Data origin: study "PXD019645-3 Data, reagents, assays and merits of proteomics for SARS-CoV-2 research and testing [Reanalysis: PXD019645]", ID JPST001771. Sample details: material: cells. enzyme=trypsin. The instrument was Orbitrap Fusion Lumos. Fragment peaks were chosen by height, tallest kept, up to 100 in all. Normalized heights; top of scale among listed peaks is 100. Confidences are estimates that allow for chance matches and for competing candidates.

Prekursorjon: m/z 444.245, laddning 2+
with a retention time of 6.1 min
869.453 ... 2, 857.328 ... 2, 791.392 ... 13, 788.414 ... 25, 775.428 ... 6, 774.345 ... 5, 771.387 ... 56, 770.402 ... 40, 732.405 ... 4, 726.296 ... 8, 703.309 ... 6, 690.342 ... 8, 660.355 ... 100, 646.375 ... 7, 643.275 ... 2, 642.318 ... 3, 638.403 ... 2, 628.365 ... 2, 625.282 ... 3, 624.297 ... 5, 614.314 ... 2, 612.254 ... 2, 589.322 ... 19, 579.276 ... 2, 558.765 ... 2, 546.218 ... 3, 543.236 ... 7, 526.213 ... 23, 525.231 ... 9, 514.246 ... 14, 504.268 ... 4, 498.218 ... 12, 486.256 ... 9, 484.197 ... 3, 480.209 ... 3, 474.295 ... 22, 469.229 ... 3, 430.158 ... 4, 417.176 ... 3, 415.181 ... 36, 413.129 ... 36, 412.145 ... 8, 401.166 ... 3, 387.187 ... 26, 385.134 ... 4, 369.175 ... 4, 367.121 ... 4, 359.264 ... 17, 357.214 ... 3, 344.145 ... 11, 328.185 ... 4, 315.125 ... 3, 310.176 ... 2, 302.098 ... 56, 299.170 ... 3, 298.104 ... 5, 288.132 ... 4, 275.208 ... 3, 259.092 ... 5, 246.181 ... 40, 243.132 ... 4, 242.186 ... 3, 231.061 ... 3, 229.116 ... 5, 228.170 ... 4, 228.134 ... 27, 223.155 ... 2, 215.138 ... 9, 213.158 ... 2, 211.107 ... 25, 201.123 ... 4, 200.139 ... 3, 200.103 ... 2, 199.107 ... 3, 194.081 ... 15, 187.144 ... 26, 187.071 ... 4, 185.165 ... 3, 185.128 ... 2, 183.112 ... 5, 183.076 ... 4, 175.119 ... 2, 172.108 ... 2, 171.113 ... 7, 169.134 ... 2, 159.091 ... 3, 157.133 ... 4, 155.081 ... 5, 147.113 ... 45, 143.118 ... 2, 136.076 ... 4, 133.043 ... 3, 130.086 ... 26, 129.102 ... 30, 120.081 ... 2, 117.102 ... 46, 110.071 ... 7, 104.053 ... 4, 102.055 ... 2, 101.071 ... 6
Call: VQADDLVK
Posterior probability: 99%
Mods: none; Calculated monoisotopic mass: 886.4760 Da; Backbone bonds with an ion: 7 of 7; Neutral mass: 886.475 Da
Peak annotations: imm. Q at 101.071, y1-H2O at 129.102, y1-NH3 at 130.086, y1 at 147.113, internal QA-CO at 172.108, internal LV-CO at 185.165, internal AD at 187.071, internal QA at 200.103, a2 at 200.139, internal DL-CO at 201.123, b2-NH3 at 211.107, internal LV at 213.158, b2 at 228.134, y2-H2O at 228.170, internal DL at 229.116, internal DD at 231.061, y2 at 246.181, b3 at 299.170, internal ADD at 302.098, internal DLV at 328.185, internal DDL at 344.145, y3 at 359.264, internal ADDL at 415.181, internal QADD at 430.158, y4 at 474.295, y5 at 589.322, b6-H2O at 624.297, b6-NH3 at 625.282, y6 at 660.355, y7-H2O at 770.402, y7-NH3 at 771.387, y7 at 788.414